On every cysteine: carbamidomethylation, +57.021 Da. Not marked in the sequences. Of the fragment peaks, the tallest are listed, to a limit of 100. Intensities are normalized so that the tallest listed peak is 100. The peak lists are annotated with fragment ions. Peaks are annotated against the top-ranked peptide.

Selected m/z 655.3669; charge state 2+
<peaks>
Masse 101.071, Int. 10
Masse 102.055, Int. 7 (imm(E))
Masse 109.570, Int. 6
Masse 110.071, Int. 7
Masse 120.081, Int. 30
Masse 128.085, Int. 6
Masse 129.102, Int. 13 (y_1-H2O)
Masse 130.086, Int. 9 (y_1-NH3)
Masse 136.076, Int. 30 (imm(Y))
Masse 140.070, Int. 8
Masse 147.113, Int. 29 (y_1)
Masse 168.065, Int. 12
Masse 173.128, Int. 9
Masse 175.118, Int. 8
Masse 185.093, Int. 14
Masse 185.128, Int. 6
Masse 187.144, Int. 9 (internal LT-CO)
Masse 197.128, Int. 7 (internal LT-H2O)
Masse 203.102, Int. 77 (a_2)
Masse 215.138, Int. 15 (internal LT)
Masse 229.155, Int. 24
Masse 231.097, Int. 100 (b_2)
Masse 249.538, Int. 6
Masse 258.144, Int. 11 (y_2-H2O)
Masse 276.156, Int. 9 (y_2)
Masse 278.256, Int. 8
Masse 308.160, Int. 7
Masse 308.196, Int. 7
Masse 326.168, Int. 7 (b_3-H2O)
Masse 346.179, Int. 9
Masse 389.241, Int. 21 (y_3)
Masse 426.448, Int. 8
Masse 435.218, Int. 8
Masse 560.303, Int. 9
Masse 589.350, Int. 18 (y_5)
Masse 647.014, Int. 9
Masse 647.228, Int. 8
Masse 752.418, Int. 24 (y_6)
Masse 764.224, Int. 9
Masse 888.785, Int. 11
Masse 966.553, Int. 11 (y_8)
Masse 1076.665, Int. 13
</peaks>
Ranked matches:
1. TELTLYSLLEK (firm, 99%)
Modifications: none
Calculated monoisotopic mass: 1308.7177 Da
Mass error: +1.2 ppm
Cleavages seen: 7 of 10
Measured neutral mass: 1308.719 Da
Order not fixed by the main ion series: T1-E2, T4-L5, S7-L8

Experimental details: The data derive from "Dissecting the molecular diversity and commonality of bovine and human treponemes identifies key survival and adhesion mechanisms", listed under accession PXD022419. Proteins were proteolysed with trypsin. Measurements were performed with Q Exactive as the instrument.